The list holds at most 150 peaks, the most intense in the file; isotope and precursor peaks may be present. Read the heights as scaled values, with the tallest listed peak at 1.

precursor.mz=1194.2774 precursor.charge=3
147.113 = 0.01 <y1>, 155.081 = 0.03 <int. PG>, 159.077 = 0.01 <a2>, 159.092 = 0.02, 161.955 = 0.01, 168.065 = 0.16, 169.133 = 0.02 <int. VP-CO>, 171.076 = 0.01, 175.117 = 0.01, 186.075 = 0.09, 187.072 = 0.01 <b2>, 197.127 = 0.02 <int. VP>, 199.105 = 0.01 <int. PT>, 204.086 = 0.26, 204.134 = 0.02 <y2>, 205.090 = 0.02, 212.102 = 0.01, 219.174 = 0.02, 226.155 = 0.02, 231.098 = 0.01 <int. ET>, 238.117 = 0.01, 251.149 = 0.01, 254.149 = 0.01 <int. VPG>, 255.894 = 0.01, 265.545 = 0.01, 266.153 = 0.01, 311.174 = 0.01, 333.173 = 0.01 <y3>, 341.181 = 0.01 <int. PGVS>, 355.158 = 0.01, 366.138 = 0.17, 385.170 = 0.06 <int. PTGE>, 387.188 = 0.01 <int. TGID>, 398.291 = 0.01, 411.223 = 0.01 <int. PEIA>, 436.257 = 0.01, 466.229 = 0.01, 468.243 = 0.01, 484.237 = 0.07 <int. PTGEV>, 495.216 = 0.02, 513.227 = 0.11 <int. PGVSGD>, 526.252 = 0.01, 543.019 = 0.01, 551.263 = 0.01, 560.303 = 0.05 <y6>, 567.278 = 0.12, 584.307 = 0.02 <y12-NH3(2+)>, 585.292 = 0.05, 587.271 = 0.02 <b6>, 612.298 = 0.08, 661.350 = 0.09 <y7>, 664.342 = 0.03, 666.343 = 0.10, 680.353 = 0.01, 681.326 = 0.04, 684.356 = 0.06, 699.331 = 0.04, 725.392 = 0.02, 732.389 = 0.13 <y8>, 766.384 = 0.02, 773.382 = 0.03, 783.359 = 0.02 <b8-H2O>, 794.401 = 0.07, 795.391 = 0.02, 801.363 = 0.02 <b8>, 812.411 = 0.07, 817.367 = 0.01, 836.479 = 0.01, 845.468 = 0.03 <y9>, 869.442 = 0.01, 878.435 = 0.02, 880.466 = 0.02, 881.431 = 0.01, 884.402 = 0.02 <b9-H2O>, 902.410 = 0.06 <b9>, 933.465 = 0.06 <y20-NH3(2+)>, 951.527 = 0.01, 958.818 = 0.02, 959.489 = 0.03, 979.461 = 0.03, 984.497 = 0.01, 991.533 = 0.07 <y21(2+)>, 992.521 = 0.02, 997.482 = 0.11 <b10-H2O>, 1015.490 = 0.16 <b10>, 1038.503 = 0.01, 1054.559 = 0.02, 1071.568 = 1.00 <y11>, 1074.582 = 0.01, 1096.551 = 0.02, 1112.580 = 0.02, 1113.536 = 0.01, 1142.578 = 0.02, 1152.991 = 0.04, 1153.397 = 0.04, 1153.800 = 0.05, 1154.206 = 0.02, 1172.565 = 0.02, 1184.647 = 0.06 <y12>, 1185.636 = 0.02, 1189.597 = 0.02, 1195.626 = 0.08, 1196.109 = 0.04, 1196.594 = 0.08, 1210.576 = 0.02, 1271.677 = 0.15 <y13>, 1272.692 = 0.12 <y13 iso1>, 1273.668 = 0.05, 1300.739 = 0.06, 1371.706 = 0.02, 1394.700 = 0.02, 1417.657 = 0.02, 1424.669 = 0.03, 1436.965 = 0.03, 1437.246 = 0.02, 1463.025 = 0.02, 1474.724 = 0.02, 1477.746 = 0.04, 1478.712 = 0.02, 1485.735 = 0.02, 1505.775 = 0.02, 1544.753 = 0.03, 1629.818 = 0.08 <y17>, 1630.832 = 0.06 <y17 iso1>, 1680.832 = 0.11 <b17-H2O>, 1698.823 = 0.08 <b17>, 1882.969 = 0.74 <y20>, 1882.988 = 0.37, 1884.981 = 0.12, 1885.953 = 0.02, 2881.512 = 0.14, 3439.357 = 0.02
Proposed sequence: GEETGIDVTLPTGEVTVPGVSGDVSLPEIATGGLEGK
Reliability: 90%
Elemental formula: C154H254N38O59 | Monoisotopic mass: 3579.8043 Da | Mass error: +1.7 ppm | Matched intensity: 51% | Backbone bonds with an ion: 18 of 36 | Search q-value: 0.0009 | Species: Homo sapiens | Neutral mass: 3579.810 Da | Order not fixed by the main ion series: G1-E2, E3-I6, D7-V8, P11-T16, P18-V20, S21-V24, P27-E28, G32-L34

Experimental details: Organism of origin: Homo sapiens. Observational proteomic study comparing podocyte proteins in laser-microdissected glomeruli from kidney biopsies of adults with minimal change disease and primary focal segmental glomerulosclerosis against membranous nephropathy (proteinuric control) and time-zero kidney transplant biopsies (nonproteinuric control). Each case was processed and analysed separately by label-free LC-MS/MS. Sample details: material: kidney glomeruli (laser-microdissected, FFPE biopsy); clinical group: membranous nephropathy. The enzyme used for digestion was trypsin. Acquisition instrument: Q Exactive.